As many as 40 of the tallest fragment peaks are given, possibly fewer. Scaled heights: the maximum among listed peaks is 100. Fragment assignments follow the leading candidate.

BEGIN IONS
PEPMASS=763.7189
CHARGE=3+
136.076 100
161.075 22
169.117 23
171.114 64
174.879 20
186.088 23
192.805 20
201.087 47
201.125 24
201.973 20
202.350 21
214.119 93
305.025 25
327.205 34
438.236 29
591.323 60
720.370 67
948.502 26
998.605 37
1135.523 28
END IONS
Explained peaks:
591.32  y5
720.37  y6
214.12  b2
327.21  b3
201.13  int. VT
136.08  imm Y
Sequence: VNIVTPDGPVYDADIEMVSVR
Assignment confidence: low
Precursor neutral mass: 2288.135 Da

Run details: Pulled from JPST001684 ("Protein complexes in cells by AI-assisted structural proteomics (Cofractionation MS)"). Species: Bacillus subtilis subsp. subtilis str. 168. The study maps protein–protein interactions in Bacillus subtilis by combining in-cell crosslinking MS, co-fractionation MS and AlphaFold-Multimer structure prediction. In this co-fractionation dataset, lysates of cells crosslinked in vivo with DSSO and of untreated cells (three replicates each) were separated by size exclusion chromatography and fractions analysed by label-free LC-MS/MS to compare co-elution profiles. Cleavage enzyme: trypsin. Tandem mass spectra were obtained on Q Exactive.